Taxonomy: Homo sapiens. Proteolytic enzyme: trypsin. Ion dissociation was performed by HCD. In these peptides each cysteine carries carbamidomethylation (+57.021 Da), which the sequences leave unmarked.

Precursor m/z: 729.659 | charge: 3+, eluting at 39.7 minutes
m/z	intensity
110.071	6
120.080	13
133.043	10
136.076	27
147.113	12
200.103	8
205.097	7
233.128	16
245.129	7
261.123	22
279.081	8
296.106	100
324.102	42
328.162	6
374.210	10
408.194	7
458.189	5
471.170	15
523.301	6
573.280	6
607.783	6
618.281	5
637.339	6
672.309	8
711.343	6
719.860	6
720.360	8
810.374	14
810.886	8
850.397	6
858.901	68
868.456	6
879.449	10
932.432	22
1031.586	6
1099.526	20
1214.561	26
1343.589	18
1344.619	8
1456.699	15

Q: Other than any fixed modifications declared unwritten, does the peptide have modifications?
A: Yes, namely deamidation on N8.

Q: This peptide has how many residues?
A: Number of residues: 17.

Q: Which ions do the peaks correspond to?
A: y1 = 147.113; y4 = 523.301; y5 = 637.339; y7 = 879.449; y9 = 1099.526; y10 = 1214.561; y10(2+) = 607.783; y11 = 1343.589; y11(2+) = 672.309; y12 = 1456.699; y13(2+) = 810.374; y14(2+) = 858.901; y15(2+) = 932.432; b2 = 324.102; b3 = 471.170; y14-NH3(2+) = 850.397; a1 = 133.043; a2 = 296.106; int PY-CO = 233.128; int FP = 245.129; int PY = 261.123; int PYL = 374.210; int YFP = 408.194; int PYLEN[+0.9840] = 618.281; F immonium = 120.080; Y immonium = 136.076

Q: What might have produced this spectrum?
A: CYFPYLEN[+0.9840]GYNQNYGRK [very strong, 99%]

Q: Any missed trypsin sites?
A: 1 left uncut: after R16.